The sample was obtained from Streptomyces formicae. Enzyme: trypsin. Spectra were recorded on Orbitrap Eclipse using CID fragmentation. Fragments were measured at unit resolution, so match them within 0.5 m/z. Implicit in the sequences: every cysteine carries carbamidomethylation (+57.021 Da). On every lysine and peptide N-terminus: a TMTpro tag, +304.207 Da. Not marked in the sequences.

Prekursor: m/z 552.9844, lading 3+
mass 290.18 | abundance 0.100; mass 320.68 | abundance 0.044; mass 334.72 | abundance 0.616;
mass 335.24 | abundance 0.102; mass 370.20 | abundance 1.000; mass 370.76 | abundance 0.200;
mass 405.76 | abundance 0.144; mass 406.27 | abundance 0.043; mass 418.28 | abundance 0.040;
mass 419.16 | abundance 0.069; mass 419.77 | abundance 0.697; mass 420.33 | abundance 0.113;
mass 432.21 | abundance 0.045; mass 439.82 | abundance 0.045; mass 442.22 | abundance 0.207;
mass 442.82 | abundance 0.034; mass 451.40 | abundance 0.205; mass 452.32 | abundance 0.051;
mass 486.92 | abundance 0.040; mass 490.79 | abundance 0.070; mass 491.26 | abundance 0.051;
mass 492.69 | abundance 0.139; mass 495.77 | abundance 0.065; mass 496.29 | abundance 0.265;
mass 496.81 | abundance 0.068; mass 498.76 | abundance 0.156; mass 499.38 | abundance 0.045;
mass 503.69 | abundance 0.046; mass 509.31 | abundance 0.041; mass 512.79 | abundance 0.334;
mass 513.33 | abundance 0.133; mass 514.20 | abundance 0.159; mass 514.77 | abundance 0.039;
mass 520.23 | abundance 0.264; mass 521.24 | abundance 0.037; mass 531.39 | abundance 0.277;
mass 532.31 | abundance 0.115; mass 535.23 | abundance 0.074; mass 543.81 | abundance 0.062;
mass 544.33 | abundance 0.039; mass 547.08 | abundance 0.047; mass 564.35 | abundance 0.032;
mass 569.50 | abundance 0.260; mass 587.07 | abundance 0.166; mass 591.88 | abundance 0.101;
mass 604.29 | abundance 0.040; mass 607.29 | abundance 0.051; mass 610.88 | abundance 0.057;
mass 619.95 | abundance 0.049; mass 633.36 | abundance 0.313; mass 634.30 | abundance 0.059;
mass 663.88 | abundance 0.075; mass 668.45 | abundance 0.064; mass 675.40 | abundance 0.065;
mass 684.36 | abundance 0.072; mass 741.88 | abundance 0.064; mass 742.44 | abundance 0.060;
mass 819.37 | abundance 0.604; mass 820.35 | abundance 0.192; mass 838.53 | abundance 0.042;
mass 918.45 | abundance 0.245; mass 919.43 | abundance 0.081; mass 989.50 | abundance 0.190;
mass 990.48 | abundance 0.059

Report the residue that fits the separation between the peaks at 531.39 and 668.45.
Subtraction gives 137.06, which matches the residue mass of histidine (H) (137.06).

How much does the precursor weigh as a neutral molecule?
1655.931 Da = 3 × (m/z − 1.00728).

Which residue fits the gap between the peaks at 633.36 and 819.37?
Gap of 186.01 observed, consistent with residue mass 186.08 for tryptophan (W).

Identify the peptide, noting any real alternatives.
LLHAVWLTEDR
Est. probability: 0.99

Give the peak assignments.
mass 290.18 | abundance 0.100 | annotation y2; mass 320.68 | abundance 0.044 | annotation n/a; mass 334.72 | abundance 0.616 | annotation b3^2;
mass 335.24 | abundance 0.102 | annotation n/a; mass 370.20 | abundance 1.000 | annotation b4^2; mass 370.76 | abundance 0.200 | annotation n/a;
mass 405.76 | abundance 0.144 | annotation n/a; mass 406.27 | abundance 0.043 | annotation n/a; mass 418.28 | abundance 0.040 | annotation b1;
mass 419.16 | abundance 0.069 | annotation y3; mass 419.77 | abundance 0.697 | annotation b5^2; mass 420.33 | abundance 0.113 | annotation n/a;
mass 432.21 | abundance 0.045 | annotation n/a; mass 439.82 | abundance 0.045 | annotation n/a; mass 442.22 | abundance 0.207 | annotation n/a;
mass 442.82 | abundance 0.034 | annotation n/a; mass 451.40 | abundance 0.205 | annotation n/a; mass 452.32 | abundance 0.051 | annotation n/a;
mass 486.92 | abundance 0.040 | annotation n/a; mass 490.79 | abundance 0.070 | annotation n/a; mass 491.26 | abundance 0.051 | annotation n/a;
mass 492.69 | abundance 0.139 | annotation n/a; mass 495.77 | abundance 0.065 | annotation n/a; mass 496.29 | abundance 0.265 | annotation n/a;
mass 496.81 | abundance 0.068 | annotation n/a; mass 498.76 | abundance 0.156 | annotation n/a; mass 499.38 | abundance 0.045 | annotation n/a;
mass 503.69 | abundance 0.046 | annotation n/a; mass 509.31 | abundance 0.041 | annotation n/a; mass 512.79 | abundance 0.334 | annotation b6^2;
mass 513.33 | abundance 0.133 | annotation n/a; mass 514.20 | abundance 0.159 | annotation n/a; mass 514.77 | abundance 0.039 | annotation n/a;
mass 520.23 | abundance 0.264 | annotation y4; mass 521.24 | abundance 0.037 | annotation y4 iso1; mass 531.39 | abundance 0.277 | annotation b2;
mass 532.31 | abundance 0.115 | annotation b2 iso1; mass 535.23 | abundance 0.074 | annotation n/a; mass 543.81 | abundance 0.062 | annotation n/a;
mass 544.33 | abundance 0.039 | annotation n/a; mass 547.08 | abundance 0.047 | annotation n/a; mass 564.35 | abundance 0.032 | annotation n/a;
mass 569.50 | abundance 0.260 | annotation b7^2; mass 587.07 | abundance 0.166 | annotation n/a; mass 591.88 | abundance 0.101 | annotation n/a;
mass 604.29 | abundance 0.040 | annotation n/a; mass 607.29 | abundance 0.051 | annotation n/a; mass 610.88 | abundance 0.057 | annotation n/a;
mass 619.95 | abundance 0.049 | annotation b8^2; mass 633.36 | abundance 0.313 | annotation y5; mass 634.30 | abundance 0.059 | annotation y5 iso1;
mass 663.88 | abundance 0.075 | annotation n/a; mass 668.45 | abundance 0.064 | annotation b3; mass 675.40 | abundance 0.065 | annotation n/a;
mass 684.36 | abundance 0.072 | annotation b9^2; mass 741.88 | abundance 0.064 | annotation b10^2; mass 742.44 | abundance 0.060 | annotation n/a;
mass 819.37 | abundance 0.604 | annotation y6; mass 820.35 | abundance 0.192 | annotation y6 iso1; mass 838.53 | abundance 0.042 | annotation b5;
mass 918.45 | abundance 0.245 | annotation y7; mass 919.43 | abundance 0.081 | annotation y7 iso1; mass 989.50 | abundance 0.190 | annotation y8;
mass 990.48 | abundance 0.059 | annotation y8 iso1

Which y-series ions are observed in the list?
y2, y3, y4, y5, y6, y7 and y8.

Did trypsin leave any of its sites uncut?
None.